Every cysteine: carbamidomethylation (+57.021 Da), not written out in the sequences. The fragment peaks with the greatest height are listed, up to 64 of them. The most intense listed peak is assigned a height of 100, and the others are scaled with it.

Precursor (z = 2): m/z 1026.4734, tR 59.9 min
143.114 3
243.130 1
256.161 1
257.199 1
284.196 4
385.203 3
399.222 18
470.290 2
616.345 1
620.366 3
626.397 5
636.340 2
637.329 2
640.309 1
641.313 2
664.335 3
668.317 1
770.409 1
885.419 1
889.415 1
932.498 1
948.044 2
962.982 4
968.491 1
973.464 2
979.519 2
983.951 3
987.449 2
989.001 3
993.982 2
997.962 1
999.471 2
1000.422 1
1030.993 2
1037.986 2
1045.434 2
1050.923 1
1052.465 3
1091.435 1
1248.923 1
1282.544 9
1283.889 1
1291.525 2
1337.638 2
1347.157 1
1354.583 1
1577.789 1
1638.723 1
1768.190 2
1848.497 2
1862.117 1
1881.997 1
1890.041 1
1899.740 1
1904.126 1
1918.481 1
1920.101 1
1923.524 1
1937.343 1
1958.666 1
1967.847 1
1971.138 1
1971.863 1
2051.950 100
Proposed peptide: SINVGDIAPDFEGTTDSGEK
P(correct): 0.60
Runners-up: something else (confidence 0.40)
Neutral mass: 2050.932 Da
Interpreted peaks: 770.409 (b8), 1052.465 (y10-H2O), 1282.544 (y12), 1638.723 (y16), 2051.950 (p)

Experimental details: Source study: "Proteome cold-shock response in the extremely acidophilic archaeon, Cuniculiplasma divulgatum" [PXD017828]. Derived from Cuniculiplasma divulgatum. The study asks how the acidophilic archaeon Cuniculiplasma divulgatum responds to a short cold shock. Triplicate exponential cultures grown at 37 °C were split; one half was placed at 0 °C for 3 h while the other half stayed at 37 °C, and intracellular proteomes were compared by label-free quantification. Cells bead-beaten in ammonium bicarbonate with protease inhibitors; RapiGest denaturation, DTT/iodoacetamide, overnight trypsin digestion; glycophosphorylase B standard spiked; nanoACQUITY UPLC with SYNAPT G2-Si label-free quantification. Recorded for this sample: strain: S5 (JCM 30642T); material: cells; medium: modified DSMZ medium 88. Digestion was done with trypsin.